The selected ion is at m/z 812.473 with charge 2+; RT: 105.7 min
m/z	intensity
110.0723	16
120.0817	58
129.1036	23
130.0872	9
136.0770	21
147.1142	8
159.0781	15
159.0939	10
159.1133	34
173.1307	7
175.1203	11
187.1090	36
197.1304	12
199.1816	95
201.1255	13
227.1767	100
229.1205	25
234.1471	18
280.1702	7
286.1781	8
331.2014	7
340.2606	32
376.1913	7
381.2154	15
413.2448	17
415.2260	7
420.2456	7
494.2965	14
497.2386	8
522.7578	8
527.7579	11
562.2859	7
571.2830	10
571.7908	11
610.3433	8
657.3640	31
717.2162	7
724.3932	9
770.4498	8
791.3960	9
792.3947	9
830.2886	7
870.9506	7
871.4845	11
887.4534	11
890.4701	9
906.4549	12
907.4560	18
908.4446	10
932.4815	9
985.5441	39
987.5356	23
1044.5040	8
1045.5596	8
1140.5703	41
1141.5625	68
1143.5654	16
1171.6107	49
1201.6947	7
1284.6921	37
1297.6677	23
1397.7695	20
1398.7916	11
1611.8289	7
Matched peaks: Imm-F (120.0817) | y1-H2O (129.1036) | y1-NH3 (130.0872) | Imm-Y (136.0770) | y1 (147.1142) | a2 (199.1816) | b2 (227.1767) | y2 (234.1471) | b3 (340.2606) | y3 (381.2154) | int ILE[Carbamidomethyl] (413.2448) | y4 (494.2965) | y5 (657.3640) | y6 (770.4498) | y7 (871.4845) | y8 (985.5441) | y9 (1171.6107) | y10 (1284.6921) | y11 (1397.7695)
Top candidate: LIILE[Carbamidomethyl]NTIYLFSK
How sure: 90%
Next best: none
PTMs: carbamidomethylation on E5
Chemical formula: C78H126N16O21
Calculated monoisotopic mass: 1622.9283 Da
Explained intensity: 50%
Cleavages seen: 11 of 12
Source protein: Methylcrotonoyl-CoA carboxylase subunit alpha, mitochondrial (MCCC1, Q96RQ3)
Position in protein: 611-623
Taxon: Homo sapiens
Measured neutral mass: 1622.931 Da
Residues whose order the peaks leave open: none

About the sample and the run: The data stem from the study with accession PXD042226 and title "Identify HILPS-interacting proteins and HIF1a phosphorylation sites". In terms of species, the sample is from Homo sapiens. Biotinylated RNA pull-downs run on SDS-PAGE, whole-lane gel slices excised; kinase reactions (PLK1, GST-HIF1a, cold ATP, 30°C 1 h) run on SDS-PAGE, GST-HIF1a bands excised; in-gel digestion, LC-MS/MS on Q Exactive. The sample: material: RNA pull-down eluate; treatment: bait: biotinylated antisense HILPS RNA (control). The sample was digested using trypsin. Instrument: Q Exactive; fragmentation: HCD.